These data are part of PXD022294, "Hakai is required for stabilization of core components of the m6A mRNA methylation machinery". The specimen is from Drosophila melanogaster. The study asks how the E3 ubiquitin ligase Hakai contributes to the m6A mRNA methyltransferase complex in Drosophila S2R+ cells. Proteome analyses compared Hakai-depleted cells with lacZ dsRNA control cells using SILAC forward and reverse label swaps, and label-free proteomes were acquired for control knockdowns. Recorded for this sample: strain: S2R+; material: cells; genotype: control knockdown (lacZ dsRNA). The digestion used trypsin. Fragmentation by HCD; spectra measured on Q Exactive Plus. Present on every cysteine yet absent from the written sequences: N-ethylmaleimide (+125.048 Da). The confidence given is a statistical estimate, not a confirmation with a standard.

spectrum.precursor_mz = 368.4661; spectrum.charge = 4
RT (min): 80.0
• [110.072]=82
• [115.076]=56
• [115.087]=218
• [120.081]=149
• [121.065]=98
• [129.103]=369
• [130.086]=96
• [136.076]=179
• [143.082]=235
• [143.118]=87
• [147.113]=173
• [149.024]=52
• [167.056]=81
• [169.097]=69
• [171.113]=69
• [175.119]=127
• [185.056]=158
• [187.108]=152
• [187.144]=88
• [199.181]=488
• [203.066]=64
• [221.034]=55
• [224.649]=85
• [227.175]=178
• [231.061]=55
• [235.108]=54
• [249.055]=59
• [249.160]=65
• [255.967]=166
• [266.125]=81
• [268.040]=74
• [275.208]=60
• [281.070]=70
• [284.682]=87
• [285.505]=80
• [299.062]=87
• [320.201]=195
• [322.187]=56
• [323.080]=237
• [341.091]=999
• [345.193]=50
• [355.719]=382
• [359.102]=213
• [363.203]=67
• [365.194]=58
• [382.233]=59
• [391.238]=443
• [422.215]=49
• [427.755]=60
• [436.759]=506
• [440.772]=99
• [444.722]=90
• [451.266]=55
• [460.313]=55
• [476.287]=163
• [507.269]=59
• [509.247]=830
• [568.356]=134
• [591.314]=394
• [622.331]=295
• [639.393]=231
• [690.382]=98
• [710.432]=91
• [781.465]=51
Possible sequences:
* KFSIDVAAAGHVKK [confident, 99%]
Monoisotopic mass: 1469.8354 Da | Error: -0.1 ppm | Matched intensity: 34% | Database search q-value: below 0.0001 | Protein: Mediator of RNA polymerase II transcription subunit 12 (kto, Q9VW47) | Residues: 884-897 | Taxon: Drosophila melanogaster | Observed mass: 1469.835 Da | Residues whose order the peaks leave open: K1-S3, G10-V12
Annotation: imm(H) = 110.072, imm(F) = 120.081, y1-H2O = 129.103, y1-NH3 = 130.086, y1 = 147.113, internal-AGH = 266.125, y2 = 275.208, y5++ = 284.682, y6++ = 320.201, b3-H2O = 345.193, y7++ = 355.719, b3 = 363.203, internal-AGHV = 365.194, y8++ = 391.238, y9++ = 440.772, b4 = 476.287, y5 = 568.356, b5 = 591.314, y6 = 639.393, b6 = 690.382, y7 = 710.432, y8 = 781.465